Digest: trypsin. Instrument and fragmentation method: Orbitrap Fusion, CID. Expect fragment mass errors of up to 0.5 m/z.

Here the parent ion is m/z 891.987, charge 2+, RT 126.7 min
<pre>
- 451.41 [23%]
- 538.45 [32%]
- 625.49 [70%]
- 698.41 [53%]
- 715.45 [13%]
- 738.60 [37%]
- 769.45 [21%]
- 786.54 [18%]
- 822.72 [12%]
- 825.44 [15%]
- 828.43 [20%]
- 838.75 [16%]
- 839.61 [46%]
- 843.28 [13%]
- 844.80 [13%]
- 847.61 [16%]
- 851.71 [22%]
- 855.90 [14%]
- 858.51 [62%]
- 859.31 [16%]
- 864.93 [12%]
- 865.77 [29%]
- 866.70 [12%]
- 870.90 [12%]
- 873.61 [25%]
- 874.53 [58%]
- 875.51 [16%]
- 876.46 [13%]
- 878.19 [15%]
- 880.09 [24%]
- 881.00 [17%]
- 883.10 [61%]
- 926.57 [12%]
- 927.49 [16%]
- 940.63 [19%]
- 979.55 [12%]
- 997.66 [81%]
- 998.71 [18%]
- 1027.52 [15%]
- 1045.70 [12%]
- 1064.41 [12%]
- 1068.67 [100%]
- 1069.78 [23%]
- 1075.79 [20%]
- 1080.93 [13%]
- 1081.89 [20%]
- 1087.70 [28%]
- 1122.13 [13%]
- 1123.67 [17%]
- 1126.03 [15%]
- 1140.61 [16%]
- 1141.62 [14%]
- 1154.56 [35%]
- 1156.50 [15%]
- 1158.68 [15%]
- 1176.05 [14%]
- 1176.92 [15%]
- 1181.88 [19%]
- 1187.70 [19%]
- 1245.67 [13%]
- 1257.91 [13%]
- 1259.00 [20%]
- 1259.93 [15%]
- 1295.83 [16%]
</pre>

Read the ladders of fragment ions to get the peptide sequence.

From precursor m/z 891.987 and charge 2+, the neutral mass comes to 1781.959 Da.

The y series goes from the C-terminus, and its starting value is water plus a proton (19.018):
y1 451.41: +432.39 = K(+304.21)
y2 538.45: +87.04 = S
y3 625.49: +87.04 = S
y4 738.60: +113.11 = L/I
y5 839.61: +101.01 = T
y6 940.63: +101.02 = T
y7 997.66: +57.03 = G
y8 1068.67: +71.01 = A
y9 1181.88: +113.21 = L/I
y10 1295.83: +113.95 = N
Last y -> MH+ (whole peptide): 487.14 = an unresolved gap

b-ion series, N-terminus onward, starting at 1.007 (a proton):
b? 715.45: +714.44 = an unresolved gap
b? 786.54: +71.09 = A
b? 1045.70: +259.16 = a gap that fits C(+57.02) + V, or M + Q (order open)
b? 1158.68: +112.98 = L/I
b? 1245.67: +86.99 = S
Subtract the last b ion from the whole peptide (MH+, less water): 519.29 = a gap that fits K(+304.21) + S (order open)

Putting the steps together: {487.14}NLAGTTLSSK[TMTpro]. This is not a full sequence. L is written for L/I.

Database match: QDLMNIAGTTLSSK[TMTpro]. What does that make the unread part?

Gap 487.14 -> QDLM (487.210)
Total: 1781.952 Da calculated, 1781.959 Da from the precursor.

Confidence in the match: 99%
Fragment matches:
1068.67 y8
997.66 y7
625.49 y3
883.10 p-18^2
698.41 b6-17
839.61 y5
738.60 y4
538.45 y2
451.41 y1
1069.78 y8+i
769.45 b7-17
940.63 y6
1181.88 y9
998.71 y7+i
786.54 b7
1140.61 b11-18
1295.83 y10
927.49 b9-17
1027.52 b10-18
1158.68 b11
825.44 b8-18
1245.67 b12
715.45 b6
1045.70 b10
926.57 b9-18